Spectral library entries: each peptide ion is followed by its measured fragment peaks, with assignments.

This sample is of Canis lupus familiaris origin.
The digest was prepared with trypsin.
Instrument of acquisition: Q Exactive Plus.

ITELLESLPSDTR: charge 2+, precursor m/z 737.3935
101.071 <3>
102.055 <13> [imm(E)]
110.071 <7>
112.087 <3> [imm(R-NH3)]
116.070 <2>
120.081 <4>
136.076 <14>
142.122 <8>
158.092 <6> [y1-NH3]
175.119 <16> [y1]
182.081 <5>
185.092 <4> [int(PS)]
187.144 <15> [a2]
197.128 <56> [b2-H2O]
199.180 <8> [int(LL-CO)]
201.123 <2> [int(SL)]
203.102 <6> [int(TE-CO)]
211.009 <4>
213.087 <8> [int(TE-H2O)]
215.139 <29> [b2]
217.082 <2> [int(ES)]
223.108 <2>
227.175 <8> [int(LL)]
230.170 <24>
231.097 <25> [int(TE)]
232.141 <4>
243.134 <20> [int(EL)]
259.139 <4> [y2-NH3]
269.113 <3>
276.166 <100> [y2]
282.108 <2> [int(PSD-H2O)]
298.175 <4> [int(SLP)]
300.119 <7> [int(PSD)]
312.156 <6> [int(LES-H2O)]
326.171 <44> [b3-H2O]
330.167 <4> [int(LES)]
344.181 <40> [b3]
356.221 <4> [int(ELL)]
374.168 <3> [y3-NH3]
376.275 <9>
401.166 <3> [int(PSDT)]
412.244 <3>
425.236 <2>
429.269 <6> [a4]
430.282 <2>
439.253 <5> [b4-H2O]
452.176 <4>
457.265 <11> [b4]
473.329 <6>
515.247 <2>
526.285 <3>
556.328 <5>
558.250 <14> [y5-NH3]
575.277 <42> [y5]
631.394 <2>
688.360 <10> [y6]
775.393 <35> [y7]
779.362 <3>
886.424 <6> [y8-H2O]
904.436 <41> [y8]
1017.520 <30> [y9]
1130.605 <9> [y10]
1259.648 <6> [y11]
1360.682 <3> [y12]
Confidence: very strong